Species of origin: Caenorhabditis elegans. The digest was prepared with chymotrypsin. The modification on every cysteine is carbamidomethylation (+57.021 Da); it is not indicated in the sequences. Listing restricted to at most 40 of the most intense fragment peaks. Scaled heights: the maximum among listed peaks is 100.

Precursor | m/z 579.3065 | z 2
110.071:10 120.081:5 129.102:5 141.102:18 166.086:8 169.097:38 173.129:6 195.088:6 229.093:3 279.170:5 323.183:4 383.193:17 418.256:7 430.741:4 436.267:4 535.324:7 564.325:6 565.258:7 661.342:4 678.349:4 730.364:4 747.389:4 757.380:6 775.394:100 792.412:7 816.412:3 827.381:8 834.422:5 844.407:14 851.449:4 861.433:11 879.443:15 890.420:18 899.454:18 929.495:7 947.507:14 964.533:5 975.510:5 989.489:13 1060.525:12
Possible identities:
#1 HGKIQNNSLF | 0.99
PTMs: none | Elemental formula: C51H80N16O15 | Share of listed intensity explained: 24% | Bonds covered: 7 of 9 | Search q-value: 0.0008 | Protein's organism: Caenorhabditis elegans | Observed mass: 1156.598 Da | Residues whose order the peaks leave open: H1-G2
Ions assigned: 166.086: y(1); 279.170: y(2); 195.088: b(2); 323.183: b(3); 436.267: b(4); 564.325: b(5); 792.412: b(7); 879.443: b(8); 418.256: b(4)-H2O; 661.342: b(6)-NH3; 861.433: b(8)-H2O; 975.510: b(9)-NH3; 851.449: a(8); 229.093: NN internal; 110.071: immonium H; 120.081: immonium F